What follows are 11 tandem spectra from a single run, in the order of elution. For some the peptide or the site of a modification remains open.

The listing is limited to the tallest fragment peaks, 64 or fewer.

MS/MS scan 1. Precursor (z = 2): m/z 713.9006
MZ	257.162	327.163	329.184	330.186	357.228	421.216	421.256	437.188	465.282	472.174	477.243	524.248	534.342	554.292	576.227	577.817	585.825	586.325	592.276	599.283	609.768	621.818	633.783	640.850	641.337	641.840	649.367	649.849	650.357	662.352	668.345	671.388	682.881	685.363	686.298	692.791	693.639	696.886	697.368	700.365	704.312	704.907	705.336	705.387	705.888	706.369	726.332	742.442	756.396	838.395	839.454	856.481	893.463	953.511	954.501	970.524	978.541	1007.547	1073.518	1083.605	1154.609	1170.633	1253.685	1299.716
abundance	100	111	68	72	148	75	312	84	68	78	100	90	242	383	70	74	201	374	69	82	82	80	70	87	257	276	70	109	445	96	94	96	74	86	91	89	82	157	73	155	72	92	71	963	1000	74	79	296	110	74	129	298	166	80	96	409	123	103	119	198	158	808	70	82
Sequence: KQSLNNAHVFVR(me) 45%
Peak assignments: 705.89 -> precursor-NH3++ isotope, 705.39 -> precursor-NH3++, 1170.63 -> y10, 970.52 -> y8, 554.29 -> b5-NH3, 856.48 -> y7, 742.44 -> y6, 641.84 -> y11-NH3++ isotope, 641.34 -> y11-NH3++, 534.34 -> y4, 585.83 -> y10++, 1083.61 -> y9, 893.46 -> b8, 839.45 -> y7-NH3, 327.16 -> b3-NH3, 756.40 -> b7, 649.85 -> y11++, 257.16 -> b2, 477.24 -> y8-NH3++, 671.39 -> y5, 668.35 -> b6-NH3, 704.91 -> precursor-H2O++, 640.85 -> y11-H2O++, 685.36 -> b6, 437.19 -> NNAH internal, 953.51 -> y8-NH3, 329.18 -> QSL internal

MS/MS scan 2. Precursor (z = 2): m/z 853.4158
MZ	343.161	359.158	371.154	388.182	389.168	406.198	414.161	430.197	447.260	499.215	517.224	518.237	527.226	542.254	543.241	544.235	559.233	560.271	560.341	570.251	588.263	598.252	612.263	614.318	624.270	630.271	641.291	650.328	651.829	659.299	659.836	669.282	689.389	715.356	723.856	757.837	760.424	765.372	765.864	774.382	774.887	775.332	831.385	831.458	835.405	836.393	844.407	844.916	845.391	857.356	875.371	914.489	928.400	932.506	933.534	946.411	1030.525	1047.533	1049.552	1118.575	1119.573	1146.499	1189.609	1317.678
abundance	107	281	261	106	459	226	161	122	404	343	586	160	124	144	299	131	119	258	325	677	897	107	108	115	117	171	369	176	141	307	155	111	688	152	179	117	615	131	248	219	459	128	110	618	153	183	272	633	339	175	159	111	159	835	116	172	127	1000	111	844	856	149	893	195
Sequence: SATEQAADTAAELK(cam)DK 65%; alternatively SATEQAADTAAELKDK(cam) 5%
Localization is not certain.
Peak assignments for the leading candidate: 1047.53 -> y9, 588.26 -> b6, 1189.61 -> y11, 1119.57 -> y10 isotope, 1118.58 -> y10, 932.51 -> y8, 689.39 -> y5, 570.25 -> b6-H2O, 831.46 -> y7, 760.42 -> y6, 517.22 -> b5, 389.17 -> b4, 447.26 -> y3, 641.29 -> b7-H2O, 499.22 -> b5-H2O, 560.34 -> y4, 659.30 -> b7, 359.16 -> TEQ internal, 844.41 -> precursor-H2O++, 371.15 -> b4-H2O, 560.27 -> a6, 765.86 -> y14-NH3++, 774.38 -> y14++, 1317.68 -> y12, 723.86 -> y13++, 650.33 -> y12-H2O++, 857.36 -> b9-H2O, 946.41 -> b10, 875.37 -> b9, 928.40 -> b10-H2O, 1146.50 -> b12, 765.37 -> y14-H2O++, 430.20 -> ATEQ internal, 914.49 -> y8-H2O

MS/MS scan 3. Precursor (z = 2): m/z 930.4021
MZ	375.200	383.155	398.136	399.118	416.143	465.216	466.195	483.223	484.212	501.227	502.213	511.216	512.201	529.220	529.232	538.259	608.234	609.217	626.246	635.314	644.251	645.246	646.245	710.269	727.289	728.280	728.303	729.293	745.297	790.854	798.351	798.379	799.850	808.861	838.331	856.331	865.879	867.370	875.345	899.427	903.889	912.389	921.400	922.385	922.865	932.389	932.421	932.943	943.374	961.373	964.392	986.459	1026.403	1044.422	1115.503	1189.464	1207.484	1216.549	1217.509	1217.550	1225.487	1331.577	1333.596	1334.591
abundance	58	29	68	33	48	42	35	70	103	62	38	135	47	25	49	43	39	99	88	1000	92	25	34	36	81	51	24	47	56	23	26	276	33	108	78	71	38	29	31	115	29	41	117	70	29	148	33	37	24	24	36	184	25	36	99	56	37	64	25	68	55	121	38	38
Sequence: no confident match

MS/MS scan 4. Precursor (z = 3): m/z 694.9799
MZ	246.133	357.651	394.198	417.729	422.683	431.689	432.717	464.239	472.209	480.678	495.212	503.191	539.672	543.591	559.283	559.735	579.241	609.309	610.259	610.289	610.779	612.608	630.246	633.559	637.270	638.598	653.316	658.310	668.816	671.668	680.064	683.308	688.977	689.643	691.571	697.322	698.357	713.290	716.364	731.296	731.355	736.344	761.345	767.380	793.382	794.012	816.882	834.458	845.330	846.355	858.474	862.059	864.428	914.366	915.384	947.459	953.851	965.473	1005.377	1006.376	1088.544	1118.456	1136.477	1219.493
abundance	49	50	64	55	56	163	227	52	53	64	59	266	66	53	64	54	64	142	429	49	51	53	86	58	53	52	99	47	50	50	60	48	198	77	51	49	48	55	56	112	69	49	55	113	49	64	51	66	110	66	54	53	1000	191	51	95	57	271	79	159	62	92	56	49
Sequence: unassigned

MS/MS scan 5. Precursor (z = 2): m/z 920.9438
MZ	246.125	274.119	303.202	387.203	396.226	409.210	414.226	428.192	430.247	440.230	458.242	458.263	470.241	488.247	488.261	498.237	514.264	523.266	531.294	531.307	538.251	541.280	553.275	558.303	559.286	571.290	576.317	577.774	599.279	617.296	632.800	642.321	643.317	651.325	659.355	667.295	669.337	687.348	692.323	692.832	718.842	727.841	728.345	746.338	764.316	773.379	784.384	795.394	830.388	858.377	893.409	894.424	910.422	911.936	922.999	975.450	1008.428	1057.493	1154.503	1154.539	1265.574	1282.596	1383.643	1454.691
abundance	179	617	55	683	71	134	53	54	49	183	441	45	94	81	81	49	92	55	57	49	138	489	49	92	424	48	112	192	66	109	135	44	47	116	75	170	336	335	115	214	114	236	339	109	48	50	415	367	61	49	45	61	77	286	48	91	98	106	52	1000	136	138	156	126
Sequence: no reliable match

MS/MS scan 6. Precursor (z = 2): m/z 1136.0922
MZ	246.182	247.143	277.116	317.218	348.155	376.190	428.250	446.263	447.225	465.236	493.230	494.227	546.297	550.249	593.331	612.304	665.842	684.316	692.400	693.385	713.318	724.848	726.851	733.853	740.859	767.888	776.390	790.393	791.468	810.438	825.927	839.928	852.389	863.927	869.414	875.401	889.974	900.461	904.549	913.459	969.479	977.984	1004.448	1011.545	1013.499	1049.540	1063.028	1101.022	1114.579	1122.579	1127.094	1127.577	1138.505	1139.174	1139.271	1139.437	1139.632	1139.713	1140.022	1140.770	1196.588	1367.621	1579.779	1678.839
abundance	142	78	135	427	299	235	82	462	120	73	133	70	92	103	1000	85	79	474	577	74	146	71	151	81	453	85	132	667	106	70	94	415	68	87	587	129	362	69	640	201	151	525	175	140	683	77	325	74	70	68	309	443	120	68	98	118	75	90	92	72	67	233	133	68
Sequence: not identified

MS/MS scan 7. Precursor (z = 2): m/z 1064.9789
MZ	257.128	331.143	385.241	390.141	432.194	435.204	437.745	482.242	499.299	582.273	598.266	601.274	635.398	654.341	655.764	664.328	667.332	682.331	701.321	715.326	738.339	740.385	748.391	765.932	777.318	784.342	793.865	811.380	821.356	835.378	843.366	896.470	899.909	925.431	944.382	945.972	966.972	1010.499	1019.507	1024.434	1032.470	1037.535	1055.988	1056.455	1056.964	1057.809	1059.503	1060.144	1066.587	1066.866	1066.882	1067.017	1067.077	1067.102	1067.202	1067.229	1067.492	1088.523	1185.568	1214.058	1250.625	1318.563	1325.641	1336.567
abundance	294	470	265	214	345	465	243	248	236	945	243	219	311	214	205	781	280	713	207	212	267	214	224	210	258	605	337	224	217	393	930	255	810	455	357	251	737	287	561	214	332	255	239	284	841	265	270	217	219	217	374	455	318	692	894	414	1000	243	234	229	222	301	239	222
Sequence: GC(pam)VLTHENFLC(cam)AMFGC(cam)AK 70%
Peak assignments: 582.27 -> y5, 843.37 -> y14++, 899.91 -> y15++, 664.33 -> b6-H2O, 682.33 -> b6, 784.34 -> y7, 331.14 -> b3, 435.20 -> y4, 925.43 -> b8, 944.38 -> y8, 1318.56 -> y11, 1056.46 -> precursor-NH3++, 1055.99 -> precursor-H2O++, 1185.57 -> b10, 811.38 -> b7, 654.34 -> a6

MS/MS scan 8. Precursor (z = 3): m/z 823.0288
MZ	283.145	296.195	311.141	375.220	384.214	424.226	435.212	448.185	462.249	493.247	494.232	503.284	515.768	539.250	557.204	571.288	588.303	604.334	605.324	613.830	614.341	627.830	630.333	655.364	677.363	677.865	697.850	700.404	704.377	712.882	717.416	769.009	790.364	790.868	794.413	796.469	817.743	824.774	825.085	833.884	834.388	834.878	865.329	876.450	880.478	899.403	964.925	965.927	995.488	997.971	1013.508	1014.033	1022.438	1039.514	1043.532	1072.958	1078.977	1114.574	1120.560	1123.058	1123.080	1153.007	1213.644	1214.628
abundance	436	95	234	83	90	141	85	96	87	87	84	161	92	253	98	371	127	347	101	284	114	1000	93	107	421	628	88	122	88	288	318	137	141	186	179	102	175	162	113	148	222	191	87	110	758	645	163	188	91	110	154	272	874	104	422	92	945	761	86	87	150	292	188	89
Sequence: YFIDMM(ox)ASLC(cam)AEC(cam)RD(me)ENIAK 15%; alternatively YFIDMM(ox)ASLC(cam)AE(me)C(cam)RDENIAK 10%; alternatively YFIDMM(ox)ASLC(cam)AEC(cam)RDE(me)NIAK 10%; alternatively YFIDMM(ox)ASLC(cam)AEC(cam)R(me)DENIAK 5%
Localization is not certain.
Peak assignments for the leading candidate: 1078.98 -> y18++, 1022.44 -> y17++, 899.40 -> y15++, 283.15 -> a2, 539.25 -> b4, 311.14 -> b2, 790.87 -> y13++ isotope, 964.93 -> y16++, 790.36 -> y13++, 424.23 -> b3

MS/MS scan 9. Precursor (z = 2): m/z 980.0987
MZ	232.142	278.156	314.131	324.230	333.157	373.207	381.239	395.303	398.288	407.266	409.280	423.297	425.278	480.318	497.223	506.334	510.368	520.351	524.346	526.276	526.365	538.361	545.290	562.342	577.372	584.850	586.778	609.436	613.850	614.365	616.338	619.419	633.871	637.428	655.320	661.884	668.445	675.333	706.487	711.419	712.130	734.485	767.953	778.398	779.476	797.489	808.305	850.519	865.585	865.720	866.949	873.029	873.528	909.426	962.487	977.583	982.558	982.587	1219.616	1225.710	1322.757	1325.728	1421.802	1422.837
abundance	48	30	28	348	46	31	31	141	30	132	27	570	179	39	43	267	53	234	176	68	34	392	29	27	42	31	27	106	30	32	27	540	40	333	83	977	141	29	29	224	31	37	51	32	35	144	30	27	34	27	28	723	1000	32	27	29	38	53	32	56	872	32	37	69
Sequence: TIPLLVPGWK(cam)EPIIIGR 75%
Peak assignments: 873.53 -> y15++ isotope, 661.88 -> y11++, 1322.76 -> y11, 873.03 -> y15++, 423.30 -> PLLV internal, 619.42 -> b6-H2O, 538.36 -> b5, 324.23 -> IPL internal, 637.43 -> b6, 520.35 -> b5-H2O, 711.42 -> y12++, 425.28 -> b4, 797.49 -> y7, 668.45 -> y6, 407.27 -> b4-H2O, 609.44 -> a6, 655.32 -> PGWK(cam)E internal, 526.28 -> PGWK(cam) internal, 1225.71 -> y10, 510.37 -> a5, 767.95 -> y13++, 232.14 -> y2, 577.37 -> PLLVPG internal, 734.49 -> b7, 779.48 -> y7-H2O, 584.85 -> y9++, 706.49 -> a7, 977.58 -> b9

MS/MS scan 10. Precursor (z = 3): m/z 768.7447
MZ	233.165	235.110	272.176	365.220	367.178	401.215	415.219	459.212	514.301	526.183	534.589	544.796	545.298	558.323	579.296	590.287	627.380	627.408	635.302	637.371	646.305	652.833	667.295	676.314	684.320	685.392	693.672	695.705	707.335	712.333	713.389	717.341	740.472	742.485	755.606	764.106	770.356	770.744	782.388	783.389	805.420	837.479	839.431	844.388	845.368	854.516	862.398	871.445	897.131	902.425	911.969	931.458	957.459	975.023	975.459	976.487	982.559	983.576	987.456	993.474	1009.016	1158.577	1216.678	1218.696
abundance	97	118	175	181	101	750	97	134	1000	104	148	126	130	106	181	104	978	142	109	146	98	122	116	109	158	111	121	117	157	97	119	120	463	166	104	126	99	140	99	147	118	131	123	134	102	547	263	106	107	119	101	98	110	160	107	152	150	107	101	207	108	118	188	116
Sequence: no peptide assigned

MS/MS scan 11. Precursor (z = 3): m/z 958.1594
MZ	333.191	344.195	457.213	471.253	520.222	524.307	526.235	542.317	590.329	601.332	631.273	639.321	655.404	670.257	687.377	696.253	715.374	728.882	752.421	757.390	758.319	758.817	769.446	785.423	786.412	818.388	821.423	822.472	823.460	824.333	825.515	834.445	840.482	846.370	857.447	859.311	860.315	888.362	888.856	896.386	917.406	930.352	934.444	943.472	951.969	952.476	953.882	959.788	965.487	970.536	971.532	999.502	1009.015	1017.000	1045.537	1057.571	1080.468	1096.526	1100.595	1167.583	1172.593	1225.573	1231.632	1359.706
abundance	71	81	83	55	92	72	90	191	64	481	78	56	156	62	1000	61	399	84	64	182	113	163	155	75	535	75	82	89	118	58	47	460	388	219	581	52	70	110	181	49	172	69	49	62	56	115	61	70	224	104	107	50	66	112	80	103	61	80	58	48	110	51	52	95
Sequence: unassigned

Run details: The sample comes from Adineta vaga. Sample conditions: material: whole animal soluble protein extract. Digest: trypsin. Instrument used: timsTOF Pro.